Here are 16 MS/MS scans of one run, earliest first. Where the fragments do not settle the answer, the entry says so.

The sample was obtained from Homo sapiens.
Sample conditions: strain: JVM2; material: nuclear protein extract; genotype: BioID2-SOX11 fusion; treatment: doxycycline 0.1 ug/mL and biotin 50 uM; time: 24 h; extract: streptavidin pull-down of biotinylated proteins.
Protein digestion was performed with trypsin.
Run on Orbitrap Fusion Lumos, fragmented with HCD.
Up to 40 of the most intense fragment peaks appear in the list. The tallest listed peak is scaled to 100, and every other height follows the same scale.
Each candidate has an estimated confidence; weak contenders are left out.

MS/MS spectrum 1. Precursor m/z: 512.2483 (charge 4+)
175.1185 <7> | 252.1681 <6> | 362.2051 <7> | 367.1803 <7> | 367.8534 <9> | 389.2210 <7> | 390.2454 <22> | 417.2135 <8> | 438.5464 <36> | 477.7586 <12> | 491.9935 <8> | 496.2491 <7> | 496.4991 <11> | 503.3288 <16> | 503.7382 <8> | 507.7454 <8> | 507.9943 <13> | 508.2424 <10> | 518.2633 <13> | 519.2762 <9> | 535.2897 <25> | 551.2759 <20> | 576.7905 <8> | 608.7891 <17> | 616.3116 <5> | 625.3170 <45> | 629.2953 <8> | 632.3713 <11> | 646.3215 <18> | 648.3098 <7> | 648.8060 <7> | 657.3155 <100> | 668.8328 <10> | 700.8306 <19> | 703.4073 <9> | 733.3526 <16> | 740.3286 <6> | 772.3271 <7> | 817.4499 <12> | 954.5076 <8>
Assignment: KIM[+15.9949]EQSPDM[+15.9949]HNAEISKR
Posterior probability: 99%
Peak labels:
ion	m/z
y(1)	175.1185
y(4)++	252.1681
b(6)++	367.1803
y(9)+++	367.8534
b(3)	389.2210
y(3)	390.2454
y(11)+++	438.5464
y(8)++	477.7586
parent-CH4SO++++	496.2491
parent-CH4SO++++ iso1	496.4991
y(4)	503.3288
parent-H2O++++	507.7454
parent-NH3++++	507.9943
parent-NH3++++ iso1	508.2424
b(4)	518.2633
y(9)-CH4SO++	519.2762
y(9)++	551.2759
y(10)-CH4SO++	576.7905
y(10)++	608.7891
y(11)-CH4SO++	625.3170
b(5)-NH3	629.2953
y(5)	632.3713
b(5)	646.3215
y(11)-H2O++	648.3098
y(11)-NH3++	648.8060
y(11)++	657.3155
y(12)-CH4SO++	668.8328
y(12)++	700.8306
y(6)	703.4073
b(6)	733.3526
b(13)++	772.3271
y(7)	817.4499
y(8)	954.5076

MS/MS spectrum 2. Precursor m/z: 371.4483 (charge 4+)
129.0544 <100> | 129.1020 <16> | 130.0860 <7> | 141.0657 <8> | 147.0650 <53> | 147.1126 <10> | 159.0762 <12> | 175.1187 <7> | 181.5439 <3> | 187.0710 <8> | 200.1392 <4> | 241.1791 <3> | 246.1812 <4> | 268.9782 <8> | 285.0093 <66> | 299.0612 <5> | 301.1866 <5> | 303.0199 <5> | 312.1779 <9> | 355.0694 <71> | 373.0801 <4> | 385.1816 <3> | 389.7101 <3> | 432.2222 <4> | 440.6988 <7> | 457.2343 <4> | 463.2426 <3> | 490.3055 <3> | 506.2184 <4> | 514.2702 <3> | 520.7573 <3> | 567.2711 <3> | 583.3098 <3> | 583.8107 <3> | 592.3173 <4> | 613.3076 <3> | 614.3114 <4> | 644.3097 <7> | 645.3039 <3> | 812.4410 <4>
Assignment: LGEENKGHQMLVK
Posterior probability: 90%
Peak labels:
ion	m/z
y(1)-H2O	129.1020
y(1)-NH3	130.0860
y(1)	147.1126
y(2)	246.1812
y(12)+++	457.2343
y(4)	490.3055
y(10)-H2O++	583.3098
y(10)-H2O++ iso1	583.8107
y(10)++	592.3173
y(7)	812.4410

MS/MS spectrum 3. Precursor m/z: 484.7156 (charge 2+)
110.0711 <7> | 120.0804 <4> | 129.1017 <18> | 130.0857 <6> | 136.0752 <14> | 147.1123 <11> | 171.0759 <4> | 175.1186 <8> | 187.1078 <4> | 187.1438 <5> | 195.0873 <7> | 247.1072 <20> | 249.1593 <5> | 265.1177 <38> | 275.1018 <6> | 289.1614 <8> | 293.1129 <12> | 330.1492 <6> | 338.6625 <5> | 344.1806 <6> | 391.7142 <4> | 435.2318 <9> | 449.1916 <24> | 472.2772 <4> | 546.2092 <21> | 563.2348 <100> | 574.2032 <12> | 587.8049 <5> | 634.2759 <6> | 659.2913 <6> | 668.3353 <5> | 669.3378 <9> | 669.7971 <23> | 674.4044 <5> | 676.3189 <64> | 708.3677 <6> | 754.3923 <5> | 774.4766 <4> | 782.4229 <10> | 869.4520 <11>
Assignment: EYINC[+57.0215]NR
Posterior probability: 99%
Peak labels:
ion	m/z
imm(Y)	136.0752
y(1)	175.1186
a(2)	265.1177
b(2)-H2O	275.1018
y(2)	289.1614
b(2)	293.1129
y(5)-NH3++	330.1492
y(5)++	338.6625
y(3)	449.1916
y(4)-NH3	546.2092
y(4)	563.2348
y(5)-NH3	659.2913
y(5)	676.3189

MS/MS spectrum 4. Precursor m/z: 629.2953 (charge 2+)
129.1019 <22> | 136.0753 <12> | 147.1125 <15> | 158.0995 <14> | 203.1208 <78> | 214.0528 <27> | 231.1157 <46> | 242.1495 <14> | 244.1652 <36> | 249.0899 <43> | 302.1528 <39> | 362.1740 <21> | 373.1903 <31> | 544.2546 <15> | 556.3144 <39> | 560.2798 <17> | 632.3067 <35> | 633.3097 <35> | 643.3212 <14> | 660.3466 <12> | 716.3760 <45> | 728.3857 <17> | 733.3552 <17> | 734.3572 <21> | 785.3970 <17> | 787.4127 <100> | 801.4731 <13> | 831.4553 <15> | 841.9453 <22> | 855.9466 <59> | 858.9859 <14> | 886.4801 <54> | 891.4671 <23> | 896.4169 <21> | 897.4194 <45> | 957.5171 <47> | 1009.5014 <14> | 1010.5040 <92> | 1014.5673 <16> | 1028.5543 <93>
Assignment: TM[+15.9949]LYTPQEMK
Posterior probability: 90%
Peak labels:
ion	m/z
y(1)-H2O	129.1019
imm(Y)	136.0753
y(1)	147.1125
b(2)	249.0899
b(3)	362.1740
y(5)	632.3067
y(6)	733.3552
y(7)	896.4169
y(8)	1009.5014

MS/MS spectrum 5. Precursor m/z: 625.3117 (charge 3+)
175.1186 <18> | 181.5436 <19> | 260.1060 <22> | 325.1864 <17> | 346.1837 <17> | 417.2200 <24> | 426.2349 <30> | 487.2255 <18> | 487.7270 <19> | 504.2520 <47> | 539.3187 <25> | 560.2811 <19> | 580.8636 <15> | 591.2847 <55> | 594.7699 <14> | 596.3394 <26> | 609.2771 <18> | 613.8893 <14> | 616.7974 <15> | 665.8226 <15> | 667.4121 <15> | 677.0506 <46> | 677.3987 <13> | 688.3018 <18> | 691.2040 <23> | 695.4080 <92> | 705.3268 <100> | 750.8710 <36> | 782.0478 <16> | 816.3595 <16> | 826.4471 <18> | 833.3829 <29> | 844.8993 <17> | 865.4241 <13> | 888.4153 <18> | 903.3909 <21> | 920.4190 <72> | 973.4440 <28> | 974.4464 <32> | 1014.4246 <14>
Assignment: TPQVIGVMQSQNSSAGNR
Posterior probability: 99%
Peak labels:
ion	m/z
y(1)	175.1186
int MQ	260.1060
int PQV	325.1864
y(3)	346.1837
y(4)	417.2200
b(4)	426.2349
y(5)-NH3	487.2255
y(5)	504.2520
b(5)	539.3187
y(6)	591.2847
b(6)	596.3394
a(7)	667.4121
b(7)-H2O	677.3987
y(7)-NH3	688.3018
b(7)	695.4080
y(7)	705.3268
y(8)-NH3	816.3595
b(8)	826.4471
y(8)	833.3829
y(9)-NH3	903.3909
y(9)	920.4190

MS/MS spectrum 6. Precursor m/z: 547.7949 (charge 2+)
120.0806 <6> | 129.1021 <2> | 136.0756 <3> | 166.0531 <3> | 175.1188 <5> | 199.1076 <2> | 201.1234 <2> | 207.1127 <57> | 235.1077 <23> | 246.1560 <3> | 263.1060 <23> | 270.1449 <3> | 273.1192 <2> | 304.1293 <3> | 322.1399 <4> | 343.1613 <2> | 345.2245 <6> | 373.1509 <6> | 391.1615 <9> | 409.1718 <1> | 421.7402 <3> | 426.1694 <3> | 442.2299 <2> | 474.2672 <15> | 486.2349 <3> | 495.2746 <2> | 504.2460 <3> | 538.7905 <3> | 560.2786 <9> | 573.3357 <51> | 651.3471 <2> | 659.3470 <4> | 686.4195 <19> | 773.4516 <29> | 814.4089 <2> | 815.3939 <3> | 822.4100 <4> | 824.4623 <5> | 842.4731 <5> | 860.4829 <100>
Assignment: SFSSIVEVAR
Posterior probability: 99%
Peak labels:
ion	m/z
imm(F)	120.0806
y(1)	175.1188
int SI	201.1234
a(2)	207.1127
b(2)	235.1077
y(2)	246.1560
b(3)-H2O	304.1293
b(3)	322.1399
y(3)	345.2245
b(4)-H2O	391.1615
b(4)	409.1718
y(8)-H2O++	421.7402
y(4)	474.2672
y(9)-H2O++	495.2746
b(5)-H2O	504.2460
parent-H2O++	538.7905
y(5)	573.3357
y(6)	686.4195
y(7)	773.4516
y(8)-H2O	842.4731
y(8)	860.4829

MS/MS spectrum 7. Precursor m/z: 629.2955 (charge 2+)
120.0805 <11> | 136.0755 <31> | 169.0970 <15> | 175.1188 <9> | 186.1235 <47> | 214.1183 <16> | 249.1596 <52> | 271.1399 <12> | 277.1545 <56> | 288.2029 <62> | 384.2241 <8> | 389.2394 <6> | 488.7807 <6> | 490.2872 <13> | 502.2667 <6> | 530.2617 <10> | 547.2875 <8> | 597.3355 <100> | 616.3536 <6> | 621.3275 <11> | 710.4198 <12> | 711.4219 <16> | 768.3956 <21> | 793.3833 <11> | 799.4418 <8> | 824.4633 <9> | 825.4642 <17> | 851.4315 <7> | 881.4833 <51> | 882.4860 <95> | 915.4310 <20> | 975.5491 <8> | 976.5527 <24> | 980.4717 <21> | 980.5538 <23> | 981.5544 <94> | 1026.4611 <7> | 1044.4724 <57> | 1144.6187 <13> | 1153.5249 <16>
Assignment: NVEM[+15.9949]FMTIEK
Posterior probability: 99%
Peak labels:
ion	m/z
imm(F)	120.0805
a(2)	186.1235
b(2)	214.1183
y(3)	389.2394
y(4)	490.2872
y(5)	621.3275
y(6)	768.3956
y(7)-CH4SO	851.4315
y(7)	915.4310
y(8)-CH4SO	980.4717
y(8)-H2O	1026.4611
y(8)	1044.4724
Probably co-isolated: IYVGNLPPDIR (2+), giving y(1) 175.1188, b(2) 277.1545, y(2) 288.2029, b(5) 547.2875, y(5) 597.3355, y(6) 710.4198, y(7) 824.4633, y(8) 881.4833, y(9) 980.5538

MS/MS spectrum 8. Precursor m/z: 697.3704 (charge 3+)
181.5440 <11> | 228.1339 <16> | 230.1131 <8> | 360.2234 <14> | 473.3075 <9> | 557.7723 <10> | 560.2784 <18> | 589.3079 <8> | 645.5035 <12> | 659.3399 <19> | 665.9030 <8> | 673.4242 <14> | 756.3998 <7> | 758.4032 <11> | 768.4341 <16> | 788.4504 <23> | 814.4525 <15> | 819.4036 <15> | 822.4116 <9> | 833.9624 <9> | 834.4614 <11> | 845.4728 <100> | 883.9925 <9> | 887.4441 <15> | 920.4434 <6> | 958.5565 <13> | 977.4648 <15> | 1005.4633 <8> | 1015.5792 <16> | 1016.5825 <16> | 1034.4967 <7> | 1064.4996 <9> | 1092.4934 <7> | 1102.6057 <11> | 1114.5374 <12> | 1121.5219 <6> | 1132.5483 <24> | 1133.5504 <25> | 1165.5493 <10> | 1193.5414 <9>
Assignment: SSQKVEVETSGIGDSLLNVK
Posterior probability: 99%
Peak labels:
ion	m/z
int LN	228.1339
y(3)	360.2234
y(4)	473.3075
b(11)-H2O++	557.7723
b(6)	659.3399
y(6)	673.4242
b(7)	758.4032
y(7)	788.4504
y(8)	845.4728
b(8)	887.4441
y(9)	958.5565
y(10)	1015.5792
y(10) iso1	1016.5825
y(11)	1102.6057
b(11)-H2O	1114.5374
b(11)	1132.5483
b(11) iso1	1133.5504

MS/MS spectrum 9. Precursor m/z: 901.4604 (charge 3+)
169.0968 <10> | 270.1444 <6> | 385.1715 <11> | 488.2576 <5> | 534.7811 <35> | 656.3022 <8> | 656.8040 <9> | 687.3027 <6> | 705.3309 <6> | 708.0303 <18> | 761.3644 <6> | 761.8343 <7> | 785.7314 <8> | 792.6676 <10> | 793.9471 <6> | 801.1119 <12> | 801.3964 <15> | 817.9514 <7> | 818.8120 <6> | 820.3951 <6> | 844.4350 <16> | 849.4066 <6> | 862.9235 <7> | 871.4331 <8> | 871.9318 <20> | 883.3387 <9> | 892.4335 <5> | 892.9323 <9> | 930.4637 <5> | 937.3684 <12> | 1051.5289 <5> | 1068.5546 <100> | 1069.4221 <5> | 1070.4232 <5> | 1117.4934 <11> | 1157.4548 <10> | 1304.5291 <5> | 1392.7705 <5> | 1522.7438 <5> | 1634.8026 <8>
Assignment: APFNQEGQSTGPPPLIPGLGQQGAQGR
Posterior probability: 60%
Peak labels:
ion	m/z
b(2)	169.0968
y(5)	488.2576
y(11)++	534.7811
y(8)	801.3964
y(11)-NH3	1051.5289
y(11)	1068.5546
b(11)	1117.4934

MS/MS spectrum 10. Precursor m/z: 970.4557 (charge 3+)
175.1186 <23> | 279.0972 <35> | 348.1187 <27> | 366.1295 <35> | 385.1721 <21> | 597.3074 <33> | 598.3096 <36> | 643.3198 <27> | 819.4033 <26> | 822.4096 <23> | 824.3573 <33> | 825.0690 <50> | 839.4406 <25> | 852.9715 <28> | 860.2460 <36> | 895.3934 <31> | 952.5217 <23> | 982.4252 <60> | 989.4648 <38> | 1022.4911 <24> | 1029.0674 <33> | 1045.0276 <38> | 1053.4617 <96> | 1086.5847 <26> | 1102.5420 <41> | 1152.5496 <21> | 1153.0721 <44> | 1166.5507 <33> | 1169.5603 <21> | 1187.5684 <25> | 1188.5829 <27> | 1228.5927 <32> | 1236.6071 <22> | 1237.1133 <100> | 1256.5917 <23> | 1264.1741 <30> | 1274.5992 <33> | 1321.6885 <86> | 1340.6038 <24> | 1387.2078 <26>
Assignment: GHTDNITSLTFSPDSGLIASASM[+15.9949]DNSVR
Posterior probability: 90%
Peak labels:
ion	m/z
y(1)	175.1186
y(7)	824.3573
y(8)	895.3934
y(9)	982.4252
y(10)-CH4SO	989.4648
b(10)-H2O	1022.4911
y(10)	1053.4617
y(11)-CH4SO	1102.5420
y(11)	1166.5507
b(11)-H2O	1169.5603
b(11)	1187.5684
b(12)-H2O	1256.5917
b(12)	1274.5992

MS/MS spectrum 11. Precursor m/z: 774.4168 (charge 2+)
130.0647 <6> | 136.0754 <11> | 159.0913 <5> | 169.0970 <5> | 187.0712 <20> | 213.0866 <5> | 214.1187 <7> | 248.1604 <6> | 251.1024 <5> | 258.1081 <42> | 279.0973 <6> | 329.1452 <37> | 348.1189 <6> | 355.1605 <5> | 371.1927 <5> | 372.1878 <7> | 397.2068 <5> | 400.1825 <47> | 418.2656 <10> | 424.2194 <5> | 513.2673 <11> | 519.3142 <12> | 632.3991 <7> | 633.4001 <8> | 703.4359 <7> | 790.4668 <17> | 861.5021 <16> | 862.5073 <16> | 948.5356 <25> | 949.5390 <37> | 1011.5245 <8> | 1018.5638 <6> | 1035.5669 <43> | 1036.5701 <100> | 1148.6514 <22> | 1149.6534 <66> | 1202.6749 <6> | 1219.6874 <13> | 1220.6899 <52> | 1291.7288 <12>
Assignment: DAAAALSSASALTGLTK
Posterior probability: 99%
Peak labels:
ion	m/z
b(2)	187.0712
int AAA	214.1187
y(2)	248.1604
b(3)	258.1081
b(4)	329.1452
a(5)	372.1878
b(5)	400.1825
y(4)	418.2656
b(6)	513.2673
y(5)	519.3142
y(6)	632.3991
y(7)	703.4359
y(8)	790.4668
y(9)	861.5021
y(9) iso1	862.5073
y(10)	948.5356
y(11)	1035.5669
y(12)	1148.6514
y(13)	1219.6874

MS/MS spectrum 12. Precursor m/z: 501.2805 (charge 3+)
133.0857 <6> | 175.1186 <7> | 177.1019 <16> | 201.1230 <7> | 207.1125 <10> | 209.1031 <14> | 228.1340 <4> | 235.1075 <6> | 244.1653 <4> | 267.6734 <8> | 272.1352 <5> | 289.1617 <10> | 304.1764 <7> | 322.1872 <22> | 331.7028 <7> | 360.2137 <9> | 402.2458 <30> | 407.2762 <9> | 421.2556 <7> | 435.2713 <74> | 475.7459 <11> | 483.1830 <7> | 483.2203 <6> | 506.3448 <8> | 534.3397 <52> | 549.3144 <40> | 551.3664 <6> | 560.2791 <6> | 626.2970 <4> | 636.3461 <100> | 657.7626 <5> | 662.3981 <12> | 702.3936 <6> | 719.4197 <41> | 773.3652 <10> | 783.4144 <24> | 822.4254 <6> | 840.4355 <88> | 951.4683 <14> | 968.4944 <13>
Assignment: HALIVQGFSFLNR
Posterior probability: 99%
Peak labels:
ion	m/z
y(1)	175.1186
int FS-CO	207.1125
b(2)	209.1031
int VQ	228.1340
int FS	235.1075
b(5)++	267.6734
y(2)-NH3	272.1352
y(2)	289.1617
b(3)-H2O	304.1764
b(3)	322.1872
b(6)++	331.7028
b(7)++	360.2137
y(3)	402.2458
a(4)	407.2762
b(4)	435.2713
y(8)-H2O++	475.7459
a(5)	506.3448
b(5)	534.3397
y(4)	549.3144
y(5)	636.3461
b(6)	662.3981
b(7)-NH3	702.3936
b(7)	719.4197
y(6)	783.4144
y(7)-H2O	822.4254
y(7)	840.4355
y(8)-NH3	951.4683
y(8)	968.4944

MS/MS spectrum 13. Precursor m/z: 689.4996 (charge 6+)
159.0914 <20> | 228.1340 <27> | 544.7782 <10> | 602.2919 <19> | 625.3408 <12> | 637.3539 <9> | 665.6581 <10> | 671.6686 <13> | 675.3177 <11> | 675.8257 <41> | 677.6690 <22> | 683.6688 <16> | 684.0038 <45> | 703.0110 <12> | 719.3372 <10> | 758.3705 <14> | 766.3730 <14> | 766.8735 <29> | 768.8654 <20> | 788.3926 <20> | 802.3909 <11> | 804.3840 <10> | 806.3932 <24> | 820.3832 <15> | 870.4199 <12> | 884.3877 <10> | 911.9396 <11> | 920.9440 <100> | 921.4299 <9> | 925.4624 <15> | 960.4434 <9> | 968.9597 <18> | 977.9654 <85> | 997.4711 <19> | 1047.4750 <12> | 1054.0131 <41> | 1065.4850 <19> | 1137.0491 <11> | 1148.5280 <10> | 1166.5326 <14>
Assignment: NPDLHEDNVTEQTHHIIIPSYAAWFDYNSVHAIER
Posterior probability: 90%
Peak labels:
ion	m/z
imm(W)	159.0914
y(9)++	544.7782
y(10)++	602.2919
y(5)	625.3408
y(11)++	675.8257
b(18)+++	703.0110
y(12)++	768.8654
y(13)++	804.3840
b(15)++	884.3877
y(15)++	921.4299
b(17)++	997.4711
b(18)++	1054.0131
b(20)-H2O++	1137.0491

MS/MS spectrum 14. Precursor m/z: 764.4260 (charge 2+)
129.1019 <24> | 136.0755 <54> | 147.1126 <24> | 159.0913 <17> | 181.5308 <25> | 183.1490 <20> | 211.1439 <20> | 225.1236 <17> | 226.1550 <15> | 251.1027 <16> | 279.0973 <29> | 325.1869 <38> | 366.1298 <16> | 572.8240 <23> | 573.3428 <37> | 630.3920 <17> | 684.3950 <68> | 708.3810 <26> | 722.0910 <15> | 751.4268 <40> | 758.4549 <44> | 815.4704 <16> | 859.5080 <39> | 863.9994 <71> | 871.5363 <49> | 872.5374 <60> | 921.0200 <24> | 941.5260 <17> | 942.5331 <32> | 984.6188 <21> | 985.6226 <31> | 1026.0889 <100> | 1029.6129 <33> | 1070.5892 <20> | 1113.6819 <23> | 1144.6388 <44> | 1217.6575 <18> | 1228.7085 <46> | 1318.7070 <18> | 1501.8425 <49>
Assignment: ATQDQILQTLIQR
Posterior probability: 90%
Peak labels:
ion	m/z
y(5)	630.3920
y(6)	758.4549
y(7)	871.5363
y(8)	984.6188

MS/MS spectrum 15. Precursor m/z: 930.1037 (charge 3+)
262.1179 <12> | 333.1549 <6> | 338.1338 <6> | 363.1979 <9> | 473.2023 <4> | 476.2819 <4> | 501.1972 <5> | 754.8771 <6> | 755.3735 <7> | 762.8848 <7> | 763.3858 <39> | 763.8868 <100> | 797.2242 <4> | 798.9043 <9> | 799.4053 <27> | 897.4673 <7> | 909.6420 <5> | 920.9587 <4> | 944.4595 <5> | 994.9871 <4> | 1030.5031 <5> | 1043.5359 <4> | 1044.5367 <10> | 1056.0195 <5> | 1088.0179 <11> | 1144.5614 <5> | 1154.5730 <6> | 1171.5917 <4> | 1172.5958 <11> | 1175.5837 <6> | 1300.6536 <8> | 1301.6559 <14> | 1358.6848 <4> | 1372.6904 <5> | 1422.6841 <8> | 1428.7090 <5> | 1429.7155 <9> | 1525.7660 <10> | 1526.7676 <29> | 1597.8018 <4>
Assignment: [-17.0265]-QPEYLDATGGTLHPYQM[+15.9949]EGLNWLR
Posterior probability: 90%
Peak labels:
ion	m/z
b(3)	338.1338
a(4)	473.2023
b(4)	501.1972
y(16)++	944.4595
y(17)++	994.9871
y(18)++	1030.5031
y(19)-CH4SO++	1056.0195
y(19)++	1088.0179
y(20)++	1144.5614
y(11)-CH4SO	1358.6848
y(11)	1422.6841
Probably co-isolated: FNAPGAQQFC[+57.0215]FLLSTR (2+), giving b(2) 262.1179, b(3) 333.1549, y(3) 363.1979, y(4) 476.2819, y(8) 1043.5359, y(9) 1171.5917

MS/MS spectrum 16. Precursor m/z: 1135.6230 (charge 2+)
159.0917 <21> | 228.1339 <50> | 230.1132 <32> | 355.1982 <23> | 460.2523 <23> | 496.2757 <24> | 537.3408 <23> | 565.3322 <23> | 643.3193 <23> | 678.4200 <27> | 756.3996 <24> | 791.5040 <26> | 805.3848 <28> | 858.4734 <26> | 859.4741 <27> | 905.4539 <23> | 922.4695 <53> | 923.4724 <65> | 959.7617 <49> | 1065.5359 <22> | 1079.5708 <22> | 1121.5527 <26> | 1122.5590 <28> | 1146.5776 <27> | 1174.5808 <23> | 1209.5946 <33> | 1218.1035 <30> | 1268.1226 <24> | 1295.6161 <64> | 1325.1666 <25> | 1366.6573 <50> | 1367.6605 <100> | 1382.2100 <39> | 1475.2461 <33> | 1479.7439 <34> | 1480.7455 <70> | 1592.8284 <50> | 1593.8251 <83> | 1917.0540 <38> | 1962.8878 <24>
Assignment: LPGSPLILIASSGPSSSVFPTSR
Posterior probability: 90%
Peak labels:
ion	m/z
b(4)	355.1982
y(4)	460.2523
a(6)	537.3408
b(6)	565.3322
b(7)	678.4200
b(8)	791.5040
y(11)	1121.5527
y(11) iso1	1122.5590
y(13)	1295.6161
y(14)	1366.6573
y(15)	1479.7439
y(16)	1592.8284
y(16) iso1	1593.8251